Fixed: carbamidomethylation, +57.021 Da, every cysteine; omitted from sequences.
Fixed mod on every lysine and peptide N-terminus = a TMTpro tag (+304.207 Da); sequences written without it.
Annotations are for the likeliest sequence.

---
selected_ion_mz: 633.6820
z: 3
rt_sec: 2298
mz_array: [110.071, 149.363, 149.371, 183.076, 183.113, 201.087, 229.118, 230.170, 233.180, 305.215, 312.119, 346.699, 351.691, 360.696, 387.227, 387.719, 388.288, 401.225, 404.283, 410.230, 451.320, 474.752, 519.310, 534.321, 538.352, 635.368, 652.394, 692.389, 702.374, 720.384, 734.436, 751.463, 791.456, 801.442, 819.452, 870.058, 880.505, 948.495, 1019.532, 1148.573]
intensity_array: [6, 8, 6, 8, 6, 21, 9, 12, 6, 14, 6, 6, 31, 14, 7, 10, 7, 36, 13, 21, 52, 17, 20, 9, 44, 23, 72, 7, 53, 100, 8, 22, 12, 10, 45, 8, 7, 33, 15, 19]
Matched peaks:
ion	m/z
y1	451.32
y2	538.35
y3	652.39
y4	751.46
y5	880.51
b1	404.28
b2	519.31
b4	720.38
b5	819.45
b6	948.50
b7	1019.53
b8	1148.57
y3-NH3	635.37
y4-NH3	734.44
b4-H2O	702.37
b5-H2O	801.44
a4	692.39
a5	791.46
int. EA-H2O	183.08
int. EA	201.09
int. VE	229.12
cleaved tag	305.22
Peptide call: VDNSVEAEVNSK - 0.99
Modifications: only the fixed ones
Calculated mass: 1898.0242 Da
Error: -0.0 ppm
Intensity explained: 74%
Bond coverage: 10 of 11
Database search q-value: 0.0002
Source protein: G-protein coupled receptor-associated sorting protein 1 (Gprasp1, Q5U4C1)
Organism: Mus musculus
Precursor neutral mass: 1898.024 Da

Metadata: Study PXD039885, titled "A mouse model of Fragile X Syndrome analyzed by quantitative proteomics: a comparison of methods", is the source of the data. The sample derives from Mus musculus. The sample: material: cerebellum; tmt mix: wild type and Fmr1 knockout. The proteins had been digested by trypsin. Run on Orbitrap Eclipse, fragmented with HCD.